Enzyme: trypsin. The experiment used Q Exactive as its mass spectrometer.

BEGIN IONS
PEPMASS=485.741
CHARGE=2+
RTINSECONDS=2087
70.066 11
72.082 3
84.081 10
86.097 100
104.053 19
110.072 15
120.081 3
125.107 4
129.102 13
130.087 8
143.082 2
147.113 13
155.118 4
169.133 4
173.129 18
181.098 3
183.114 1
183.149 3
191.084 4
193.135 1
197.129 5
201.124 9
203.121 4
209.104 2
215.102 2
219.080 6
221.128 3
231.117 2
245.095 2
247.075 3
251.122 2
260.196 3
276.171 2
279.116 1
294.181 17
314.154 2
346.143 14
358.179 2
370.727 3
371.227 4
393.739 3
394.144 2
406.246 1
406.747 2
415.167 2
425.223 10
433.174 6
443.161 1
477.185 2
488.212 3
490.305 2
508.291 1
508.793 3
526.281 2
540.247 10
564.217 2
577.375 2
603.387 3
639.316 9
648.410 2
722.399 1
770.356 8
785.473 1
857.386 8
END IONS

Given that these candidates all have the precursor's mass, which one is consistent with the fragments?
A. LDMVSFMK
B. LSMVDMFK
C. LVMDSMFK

Answer: B (LSMVDMFK). Matches (b and y ions) = 3 for A, 8 for B and 4 for C.

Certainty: confident, 99%
Assignments: 72.082 V immonium | 84.081 K-NH3 immonium | 86.097 L/I immonium | 104.053 M immonium | 120.081 F immonium | 129.102 y1-H2O | 130.087 y1-NH3 | 147.113 y1 | 173.129 a2 | 183.114 b2-H2O | 191.084 internal SM-CO | 201.124 b2 | 203.121 internal MV-CO | 215.102 internal VD | 219.080 internal SM | 231.117 internal MV | 247.075 internal DM | 251.122 internal MF-CO | 276.171 y2-H2O | 279.116 internal MF | 294.181 y2 | 314.154 b3-H2O | 346.143 internal MVD | 394.144 internal DMF | 425.223 y3 | 433.174 internal SMVD | 477.185 internal MVDM | 540.247 y4 | 639.316 y5 | 770.356 y6 | 857.386 y7